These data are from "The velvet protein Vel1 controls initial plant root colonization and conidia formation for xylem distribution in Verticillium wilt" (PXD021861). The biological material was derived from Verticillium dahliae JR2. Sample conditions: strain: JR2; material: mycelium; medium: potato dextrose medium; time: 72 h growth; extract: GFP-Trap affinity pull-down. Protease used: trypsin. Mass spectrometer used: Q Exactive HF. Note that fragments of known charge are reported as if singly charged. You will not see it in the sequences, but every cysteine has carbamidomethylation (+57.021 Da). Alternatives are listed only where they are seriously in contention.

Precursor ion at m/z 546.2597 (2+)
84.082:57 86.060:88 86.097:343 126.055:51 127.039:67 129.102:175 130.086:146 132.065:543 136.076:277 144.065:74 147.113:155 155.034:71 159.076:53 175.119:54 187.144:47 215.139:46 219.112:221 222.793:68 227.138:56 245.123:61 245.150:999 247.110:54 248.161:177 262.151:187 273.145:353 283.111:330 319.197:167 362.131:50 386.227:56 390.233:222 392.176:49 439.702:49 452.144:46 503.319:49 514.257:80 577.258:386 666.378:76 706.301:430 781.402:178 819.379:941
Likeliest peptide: M(+15.99)YDYLAATK
ID confidence: 0.99
Close rivals: -
PTMs: oxidation on M1 | Calculated mass: 1090.5005 Da | Precursor mass error: +4.0 ppm | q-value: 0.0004
Matched peaks:
84.082 57 imm. K-NH3
86.060 88 ?
86.097 343 imm. L/I
126.055 51 ?
127.039 67 ?
129.102 175 y(1)-H2O
130.086 146 y(1)-NH3
132.065 543 ?
136.076 277 imm. Y
144.065 74 ?
147.113 155 y(1)
155.034 71 ?
159.076 53 ?
175.119 54 ?
187.144 47 ?
215.139 46 ?
219.112 221 ?
222.793 68 ?
227.138 56 ?
245.123 61 ?
245.150 999 ?
247.110 54 ?
248.161 177 y(2)
262.151 187 ?
273.145 353 ?
283.111 330 a(2)
319.197 167 y(3)
362.131 50 b(3)-CH4SO
386.227 56 ?
390.233 222 y(4)
392.176 49 ?
439.702 49 ?
452.144 46 ?
503.319 49 y(5)
514.257 80 prec-CH4SO++
577.258 386 ?
666.378 76 y(6)
706.301 430 ?
781.402 178 y(7)
819.379 941 ?